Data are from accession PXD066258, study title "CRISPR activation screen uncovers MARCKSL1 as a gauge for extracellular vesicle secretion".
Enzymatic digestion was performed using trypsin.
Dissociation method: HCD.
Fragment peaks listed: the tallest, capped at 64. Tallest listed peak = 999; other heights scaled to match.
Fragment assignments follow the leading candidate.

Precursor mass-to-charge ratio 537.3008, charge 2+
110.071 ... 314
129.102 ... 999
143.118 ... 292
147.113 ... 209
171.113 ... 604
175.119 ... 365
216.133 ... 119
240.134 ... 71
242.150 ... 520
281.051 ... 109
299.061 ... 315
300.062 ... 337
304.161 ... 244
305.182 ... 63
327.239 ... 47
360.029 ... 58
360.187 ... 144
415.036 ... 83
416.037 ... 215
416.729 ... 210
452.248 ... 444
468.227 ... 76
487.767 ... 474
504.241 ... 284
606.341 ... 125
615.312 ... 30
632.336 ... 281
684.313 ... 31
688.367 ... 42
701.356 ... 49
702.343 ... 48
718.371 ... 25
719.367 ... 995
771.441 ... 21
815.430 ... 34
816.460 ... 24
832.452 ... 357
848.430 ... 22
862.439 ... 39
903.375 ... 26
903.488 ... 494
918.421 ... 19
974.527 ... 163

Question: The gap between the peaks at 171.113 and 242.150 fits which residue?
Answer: The peaks are 71.037 apart, matching alanine (A) with residue mass 71.037.

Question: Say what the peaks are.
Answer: y1 at 175.119, y2 at 304.161, y4 at 504.241, y5 at 632.336, y6 at 719.367, y6^2 at 360.187, y7 at 832.452, y7^2 at 416.729, y8 at 903.488, y8^2 at 452.248, y9 at 974.527, y9^2 at 487.767, b2 at 171.113, b3 at 242.150, y5-17 at 615.312, y6-18 at 701.356, y6-17 at 702.343, y7-17 at 815.430, a2 at 143.118, SK internal at 216.133

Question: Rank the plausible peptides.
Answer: VAALSKAEER
How sure: 99%
Competing matches: none close

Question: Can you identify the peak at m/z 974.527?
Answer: The annotation at m/z 974.527 is y9, which stands for the last 9 residues (AALSKAEER), charge 1+.

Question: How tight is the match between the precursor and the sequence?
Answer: The error is -0.6 ppm relative to the theoretical m/z of 537.3011.

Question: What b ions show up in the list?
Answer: b2 and b3.